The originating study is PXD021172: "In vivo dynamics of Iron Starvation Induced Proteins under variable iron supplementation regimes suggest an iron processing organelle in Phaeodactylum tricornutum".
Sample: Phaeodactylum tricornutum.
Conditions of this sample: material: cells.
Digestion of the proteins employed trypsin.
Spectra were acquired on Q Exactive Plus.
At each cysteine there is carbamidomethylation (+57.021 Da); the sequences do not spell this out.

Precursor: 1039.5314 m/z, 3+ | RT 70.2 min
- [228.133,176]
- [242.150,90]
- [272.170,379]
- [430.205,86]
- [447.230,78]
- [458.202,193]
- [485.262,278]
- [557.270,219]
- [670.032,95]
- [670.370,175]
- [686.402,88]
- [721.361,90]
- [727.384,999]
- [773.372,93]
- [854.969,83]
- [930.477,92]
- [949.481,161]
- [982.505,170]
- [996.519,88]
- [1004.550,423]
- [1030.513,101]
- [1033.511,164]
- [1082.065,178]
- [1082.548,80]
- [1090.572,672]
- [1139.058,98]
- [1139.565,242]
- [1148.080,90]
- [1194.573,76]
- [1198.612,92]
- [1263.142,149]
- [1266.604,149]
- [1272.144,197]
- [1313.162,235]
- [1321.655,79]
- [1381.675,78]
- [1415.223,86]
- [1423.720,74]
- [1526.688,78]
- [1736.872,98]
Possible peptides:
1. GNVGFVFTN[Deamidated]GDLGEIREVLESNTRPAPAR (prob. 90%)
PTMs: deamidation on N9
Share of listed intensity explained: 56%
Bonds covered: 10 of 28
From protein: Large ribosomal subunit protein uL10-like insertion domain-containing protein (PTTT1_LOCUS16988, A0A8J9X1H6)
Residues: 84-112
Species: Phaeodactylum tricornutum
Measured neutral mass: 3115.572 Da
Order not fixed by the main ion series: G1-N2, G4-F5, G10-D11, L12-E14, I15-E20, S21-R29
Peak assignments: 485.26: y9++; 854.97: y15++; 1004.55: y18++; 1090.57: y20++; 1148.08: y21++; 1198.61: y22++; 1272.14: y23++; 1321.66: y24++; 1423.72: y26++; 949.48: y26+++; 982.51: y27+++; 721.36: b7+; 1082.07: y20-NH3++; 1139.06: y21-H2O++; 1139.57: y21-NH3++; 1263.14: y23-H2O++; 1313.16: y24-NH3++; 1415.22: y26-NH3++; 458.20: b5-NH3+; 557.27: b6-NH3+; 1033.51: precursor-H2O+++